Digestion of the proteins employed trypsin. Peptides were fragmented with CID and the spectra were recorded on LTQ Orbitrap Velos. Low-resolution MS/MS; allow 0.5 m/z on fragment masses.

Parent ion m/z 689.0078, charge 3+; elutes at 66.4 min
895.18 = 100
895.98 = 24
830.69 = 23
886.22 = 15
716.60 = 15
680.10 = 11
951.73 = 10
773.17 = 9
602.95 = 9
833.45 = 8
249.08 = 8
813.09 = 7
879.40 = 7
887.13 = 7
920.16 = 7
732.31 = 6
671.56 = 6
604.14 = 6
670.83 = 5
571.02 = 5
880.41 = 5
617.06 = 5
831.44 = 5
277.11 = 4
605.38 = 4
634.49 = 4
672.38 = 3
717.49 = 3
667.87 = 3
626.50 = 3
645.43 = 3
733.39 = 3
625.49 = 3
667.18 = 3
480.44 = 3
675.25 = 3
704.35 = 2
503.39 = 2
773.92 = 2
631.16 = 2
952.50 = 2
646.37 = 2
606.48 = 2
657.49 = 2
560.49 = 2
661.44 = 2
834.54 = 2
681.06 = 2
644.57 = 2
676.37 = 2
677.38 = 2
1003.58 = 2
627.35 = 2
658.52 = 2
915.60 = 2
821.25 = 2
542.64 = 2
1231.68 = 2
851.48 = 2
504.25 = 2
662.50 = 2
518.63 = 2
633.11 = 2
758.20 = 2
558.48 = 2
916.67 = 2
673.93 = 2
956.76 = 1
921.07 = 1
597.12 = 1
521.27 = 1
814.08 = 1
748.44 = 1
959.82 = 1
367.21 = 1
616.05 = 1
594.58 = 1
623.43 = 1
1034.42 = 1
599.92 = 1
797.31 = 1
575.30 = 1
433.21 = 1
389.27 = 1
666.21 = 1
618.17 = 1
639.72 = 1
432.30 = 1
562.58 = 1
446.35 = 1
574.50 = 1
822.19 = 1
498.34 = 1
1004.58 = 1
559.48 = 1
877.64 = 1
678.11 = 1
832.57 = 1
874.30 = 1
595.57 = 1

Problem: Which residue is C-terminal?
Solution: The residue is lysine (K).

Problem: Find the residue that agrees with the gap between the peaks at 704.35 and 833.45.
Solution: A residue mass of 129.04, that of glutamate (E), matches the observed gap of 129.10.

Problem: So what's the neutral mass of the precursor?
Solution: The value is 2064.002 Da, the product of (m/z − 1.00728) and 3.

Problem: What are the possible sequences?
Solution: YLEDLYQHGIEVTDIEK 99%

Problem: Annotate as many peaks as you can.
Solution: a2 (249.08) | b2 (277.11) | b9^2 (560.49) | y10^2 (571.02) | b10^2 (617.06) | b5 (634.49) | y6 (704.35) | y12^2 (716.60) | y13^2 (773.17) | y14^2 (830.69) | y7 (833.45) | y7 iso1 (834.54) | y15-H2O^2 or b15-H2O^2 (886.22) | y15^2 (895.18) | y16^2 (951.73)

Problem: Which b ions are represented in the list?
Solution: b2, b5, b9 and b10.

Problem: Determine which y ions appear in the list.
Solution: y6, y7, y10, y12, y13, y14, y15 and y16.

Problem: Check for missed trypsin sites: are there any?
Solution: No site was missed.